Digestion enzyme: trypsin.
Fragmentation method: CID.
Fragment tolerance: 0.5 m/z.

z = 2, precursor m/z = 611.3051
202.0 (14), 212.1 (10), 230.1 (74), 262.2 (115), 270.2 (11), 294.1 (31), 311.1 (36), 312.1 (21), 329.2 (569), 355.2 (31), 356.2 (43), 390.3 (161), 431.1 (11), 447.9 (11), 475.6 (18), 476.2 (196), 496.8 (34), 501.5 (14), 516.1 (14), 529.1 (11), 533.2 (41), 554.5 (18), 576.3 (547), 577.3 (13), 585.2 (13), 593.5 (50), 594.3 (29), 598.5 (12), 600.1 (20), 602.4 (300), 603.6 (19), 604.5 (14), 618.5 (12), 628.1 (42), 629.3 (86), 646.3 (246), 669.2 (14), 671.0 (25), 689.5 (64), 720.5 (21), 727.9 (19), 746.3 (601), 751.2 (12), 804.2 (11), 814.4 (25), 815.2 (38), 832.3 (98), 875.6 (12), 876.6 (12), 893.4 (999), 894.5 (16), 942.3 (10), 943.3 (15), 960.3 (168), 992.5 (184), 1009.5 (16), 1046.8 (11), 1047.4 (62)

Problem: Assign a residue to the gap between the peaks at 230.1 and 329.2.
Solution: Spacing 99.1 -> valine (V), residue mass 99.1.

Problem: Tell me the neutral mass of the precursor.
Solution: The calculation (m/z − 1.00728) × 2 returns 1220.596 Da.

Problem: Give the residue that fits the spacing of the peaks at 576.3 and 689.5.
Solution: It works out to 113.2, which fits leucine or isoleucine (L/I) (residue mass 113.1).

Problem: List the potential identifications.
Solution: NDVFGLWQSR
Assignment confidence: confident, 99%

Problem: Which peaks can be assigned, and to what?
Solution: b2+ = 230.1, y2+ = 262.2, b3-H2O+ = 311.1, b3+ = 329.2, y3+ = 390.3, b4+ = 476.2, y8++ = 496.8, b5+ = 533.2, y4+ = 576.3, y4+ iso1 = 577.3, precursor-H2O++ = 602.4, b6-H2O+ = 628.1, b6-NH3+ = 629.3, b6+ = 646.3, y5+ = 689.5, y6+ = 746.3, b7-H2O+ = 814.4, b7-NH3+ = 815.2, b7+ = 832.3, y7+ = 893.4, y7+ iso1 = 894.5, b8+ = 960.3, y8+ = 992.5, b9+ = 1047.4

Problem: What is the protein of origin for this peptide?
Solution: Alpha-D-xyloside xylohydrolase (SAMN02745229_02850, A0A1M5ZZU1, Butyrivibrio fibrisolvens), residues 234 to 243.

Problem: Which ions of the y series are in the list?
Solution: y2, y3, y4, y5, y6, y7 and y8.